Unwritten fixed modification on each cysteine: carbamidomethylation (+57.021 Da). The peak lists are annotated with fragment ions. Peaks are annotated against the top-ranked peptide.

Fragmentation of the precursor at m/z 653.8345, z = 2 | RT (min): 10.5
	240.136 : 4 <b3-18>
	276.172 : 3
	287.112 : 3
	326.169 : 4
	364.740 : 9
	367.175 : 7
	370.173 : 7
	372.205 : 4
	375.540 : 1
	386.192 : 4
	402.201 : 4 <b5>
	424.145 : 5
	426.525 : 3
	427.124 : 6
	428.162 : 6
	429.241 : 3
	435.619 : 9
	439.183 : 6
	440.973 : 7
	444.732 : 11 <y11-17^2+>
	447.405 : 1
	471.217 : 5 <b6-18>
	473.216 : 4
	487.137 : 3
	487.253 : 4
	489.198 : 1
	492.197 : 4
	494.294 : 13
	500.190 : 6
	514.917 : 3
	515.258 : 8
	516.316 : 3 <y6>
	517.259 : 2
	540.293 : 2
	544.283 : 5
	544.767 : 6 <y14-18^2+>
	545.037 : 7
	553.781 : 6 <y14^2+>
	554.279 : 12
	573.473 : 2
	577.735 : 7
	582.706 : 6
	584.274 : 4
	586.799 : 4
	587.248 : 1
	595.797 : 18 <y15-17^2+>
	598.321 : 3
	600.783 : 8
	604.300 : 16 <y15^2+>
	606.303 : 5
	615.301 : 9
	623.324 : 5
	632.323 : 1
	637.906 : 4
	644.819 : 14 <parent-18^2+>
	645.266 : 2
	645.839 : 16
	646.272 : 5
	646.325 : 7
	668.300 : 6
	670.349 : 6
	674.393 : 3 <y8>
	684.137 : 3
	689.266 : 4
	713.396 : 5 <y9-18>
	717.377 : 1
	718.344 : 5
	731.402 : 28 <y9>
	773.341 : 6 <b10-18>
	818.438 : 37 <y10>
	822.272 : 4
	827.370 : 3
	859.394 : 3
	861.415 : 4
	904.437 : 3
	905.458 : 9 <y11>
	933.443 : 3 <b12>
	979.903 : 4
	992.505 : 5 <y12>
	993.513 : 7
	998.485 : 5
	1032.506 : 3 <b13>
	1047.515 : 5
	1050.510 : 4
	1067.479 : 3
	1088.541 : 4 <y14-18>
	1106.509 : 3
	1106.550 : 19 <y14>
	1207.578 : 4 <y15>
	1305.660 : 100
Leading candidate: VTGGSSSGSAAAVAGK 99%
PTMs: none | Chemical formula: C52H91N17O22 | Theoretical neutral mass: 1305.6525 Da | Precursor error: +1.5 ppm | Matched intensity: 33% | Backbone bonds with an ion: 10 of 15 | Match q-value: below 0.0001 | Species: Brucella abortus | Observed mass: 1305.654 Da | Residues the ladder does not order: S9-A10, A14-K16

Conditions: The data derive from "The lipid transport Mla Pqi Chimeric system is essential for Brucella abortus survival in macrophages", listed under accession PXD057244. Sample source (organism): Brucella abortus. Conditions of this sample: material: cell lysate; extract: Strep-tag affinity pull-down of MpcA (MagStrep XT beads). The proteins underwent trypsin digestion. Which instrument? timsTOF Pro.